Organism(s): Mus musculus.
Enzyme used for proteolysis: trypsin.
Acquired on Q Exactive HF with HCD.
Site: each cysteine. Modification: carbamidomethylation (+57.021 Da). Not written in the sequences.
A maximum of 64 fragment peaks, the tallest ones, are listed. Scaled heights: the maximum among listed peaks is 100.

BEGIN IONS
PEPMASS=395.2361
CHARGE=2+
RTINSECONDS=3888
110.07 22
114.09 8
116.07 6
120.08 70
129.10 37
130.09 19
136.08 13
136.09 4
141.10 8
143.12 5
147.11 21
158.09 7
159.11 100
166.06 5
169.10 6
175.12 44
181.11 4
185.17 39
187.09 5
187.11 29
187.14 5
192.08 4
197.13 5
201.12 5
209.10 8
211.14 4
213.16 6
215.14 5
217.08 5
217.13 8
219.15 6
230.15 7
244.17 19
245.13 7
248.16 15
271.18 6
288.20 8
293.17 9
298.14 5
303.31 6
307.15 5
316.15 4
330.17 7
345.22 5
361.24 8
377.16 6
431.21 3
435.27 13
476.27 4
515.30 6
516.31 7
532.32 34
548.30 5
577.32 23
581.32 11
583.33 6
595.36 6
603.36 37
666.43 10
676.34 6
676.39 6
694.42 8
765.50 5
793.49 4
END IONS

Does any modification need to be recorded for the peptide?
No, none.

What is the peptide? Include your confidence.
* SVAPFLR [0.99]

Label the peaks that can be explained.
175.12 [y1], 288.20 [y2], 435.27 [y3], 532.32 [y4], 603.36 [y5], 187.11 [b2], 158.09 [y1-NH3], 271.18 [y2-NH3], 515.30 [y4-NH3], 169.10 [b2-H2O], 159.11 [a2], 230.15 [a3], 217.13 [internal PF-CO], 245.13 [internal PF], 120.08 [imm(F)]

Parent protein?
Chitinase-3-like protein 1 (Chi3l1, Q61362), residues 131 to 137.